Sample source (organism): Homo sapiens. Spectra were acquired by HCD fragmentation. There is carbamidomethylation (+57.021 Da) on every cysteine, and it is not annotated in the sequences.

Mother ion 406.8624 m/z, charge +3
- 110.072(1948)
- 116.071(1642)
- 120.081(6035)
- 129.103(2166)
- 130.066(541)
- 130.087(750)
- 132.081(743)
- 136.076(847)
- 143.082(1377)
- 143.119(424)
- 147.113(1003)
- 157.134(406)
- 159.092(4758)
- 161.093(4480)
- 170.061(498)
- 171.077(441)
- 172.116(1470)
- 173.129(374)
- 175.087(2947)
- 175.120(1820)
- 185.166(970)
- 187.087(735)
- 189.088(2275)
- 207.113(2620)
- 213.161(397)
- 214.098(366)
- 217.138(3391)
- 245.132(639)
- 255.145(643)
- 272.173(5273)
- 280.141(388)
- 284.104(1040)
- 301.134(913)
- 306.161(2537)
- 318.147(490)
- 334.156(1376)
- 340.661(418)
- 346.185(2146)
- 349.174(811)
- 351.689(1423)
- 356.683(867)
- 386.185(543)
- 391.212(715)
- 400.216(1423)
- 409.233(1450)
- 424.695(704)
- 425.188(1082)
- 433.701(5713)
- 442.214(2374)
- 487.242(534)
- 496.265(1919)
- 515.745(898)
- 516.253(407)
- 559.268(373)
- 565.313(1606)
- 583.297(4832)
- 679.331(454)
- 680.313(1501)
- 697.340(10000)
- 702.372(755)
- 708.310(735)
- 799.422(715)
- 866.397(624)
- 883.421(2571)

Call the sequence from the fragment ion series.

The 3+ precursor at m/z 406.8624 corresponds to a neutral mass of 1217.565 Da.

Series: y; read from: C-terminus; start: water plus a proton (19.018):
y1 175.120: +156.102 = R
y2 272.173: +97.053 = P
y3 409.233: +137.060 = H
y4 496.265: +87.032 = S
y5 583.297: +87.032 = S
y6 697.340: +114.043 = N
y7 883.421: +186.081 = W
From: last y ion; to: whole peptide (MH+); difference: 335.15 = a gap, left open

What the steps support is {335.15}WNSSHPR; they leave the rest open.

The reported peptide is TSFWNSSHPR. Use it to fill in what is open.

Gap 335.15 -> TSF (335.148)
Its calculated mass is 1217.558 Da, and the precursor gives 1217.565.

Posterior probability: 0.99
Marked peaks: 110.072 -> H immonium; 120.081 -> F immonium; 159.092 -> W immonium; 161.093 -> a_2; 171.077 -> b_2-H2O; 175.120 -> y_1; 189.088 -> b_2; 255.145 -> y_2-NH3; 272.173 -> y_2; 306.161 -> int. FW-CO; 318.147 -> b_3-H2O; 334.156 -> int. FW; 340.661 -> y_6-NH3++; 349.174 -> y_6++; 409.233 -> y_3; 433.701 -> y_7-NH3++; 442.214 -> y_7++; 496.265 -> y_4; 515.745 -> y_8++; 559.268 -> y_9++; 583.297 -> y_5; 679.331 -> y_6-H2O; 680.313 -> y_6-NH3; 697.340 -> y_6; 866.397 -> y_7-NH3; 883.421 -> y_7